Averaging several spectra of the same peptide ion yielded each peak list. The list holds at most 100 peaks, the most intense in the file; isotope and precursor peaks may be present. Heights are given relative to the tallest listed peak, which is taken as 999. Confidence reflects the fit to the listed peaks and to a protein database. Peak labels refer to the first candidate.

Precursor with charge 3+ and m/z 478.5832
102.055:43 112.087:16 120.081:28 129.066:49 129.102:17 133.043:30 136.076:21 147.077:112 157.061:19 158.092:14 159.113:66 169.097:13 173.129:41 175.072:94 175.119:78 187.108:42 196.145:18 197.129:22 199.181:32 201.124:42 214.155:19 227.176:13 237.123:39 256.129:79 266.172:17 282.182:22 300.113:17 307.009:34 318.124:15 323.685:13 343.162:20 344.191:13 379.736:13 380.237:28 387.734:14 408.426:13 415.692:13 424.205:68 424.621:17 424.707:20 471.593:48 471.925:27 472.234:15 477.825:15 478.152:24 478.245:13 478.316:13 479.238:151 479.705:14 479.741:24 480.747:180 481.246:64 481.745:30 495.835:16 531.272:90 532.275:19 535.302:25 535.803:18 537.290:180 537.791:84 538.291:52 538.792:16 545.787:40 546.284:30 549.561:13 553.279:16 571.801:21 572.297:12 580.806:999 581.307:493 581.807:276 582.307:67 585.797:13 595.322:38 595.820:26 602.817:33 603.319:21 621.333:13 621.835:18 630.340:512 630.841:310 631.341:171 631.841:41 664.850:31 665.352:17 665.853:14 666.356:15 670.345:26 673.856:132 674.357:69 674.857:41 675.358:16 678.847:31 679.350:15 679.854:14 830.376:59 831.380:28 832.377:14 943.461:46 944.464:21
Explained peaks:
112.087,imm(R-NH3)
133.043,imm(C(cam))
147.077,a2
157.061,b2-H2O
158.092,y1-NH3
159.113,internal SV-CO
169.097,internal SV-H2O
173.129,internal SL-CO
175.072,b2
175.119,y1
187.108,internal SV
197.129,internal PV
199.181,internal LL-CO
201.124,internal SL
227.176,internal LL
256.129,b3-H2O
318.124,y2-NH3
343.162,b4-H2O
344.191,y5²⁺
415.692,y6-NH3²⁺
424.205,y6²⁺
424.707,y6²⁺ isotope
472.234,y7-NH3²⁺
480.747,y7²⁺
481.246,y7²⁺ isotope
481.745,y7²⁺ 2nd isotope
531.272,y4
532.275,y4 isotope
537.290,y8²⁺
537.791,y8²⁺ isotope
538.291,y8²⁺ 2nd isotope
538.792,y8²⁺ 3rd isotope
571.801,y9-H2O²⁺
572.297,y9-H2O²⁺ isotope
580.806,y9²⁺
581.307,y9²⁺ isotope
581.807,y9²⁺ 2nd isotope
582.307,y9²⁺ 3rd isotope
664.850,y11-H2O²⁺
665.352,y11-H2O²⁺ isotope
665.853,y11-H2O²⁺ 2nd isotope
666.356,y11-H2O²⁺ 3rd isotope
670.345,y5-NH3
673.856,y11²⁺
674.357,y11²⁺ isotope
674.857,y11²⁺ 2nd isotope
675.358,y11²⁺ 3rd isotope
830.376,y6-NH3
831.380,y6-NH3 isotope
832.377,y6-NH3 2nd isotope
943.461,y7-NH3
944.464,y7-NH3 isotope
Leading candidate: SSVSLLC[Carbamidomethyl]RPVC[Carbamidomethyl]R (99%)
Modified residues: carbamidomethylation on C7 and carbamidomethylation on C11
Elemental formula: C58H104N20O18S2
Share of listed intensity explained: 65%
Bonds covered: 9 of 11
Order not fixed by the main ion series: P9-C11

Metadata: Sample origin: Homo sapiens. The spectra were recorded with HCD fragmentation.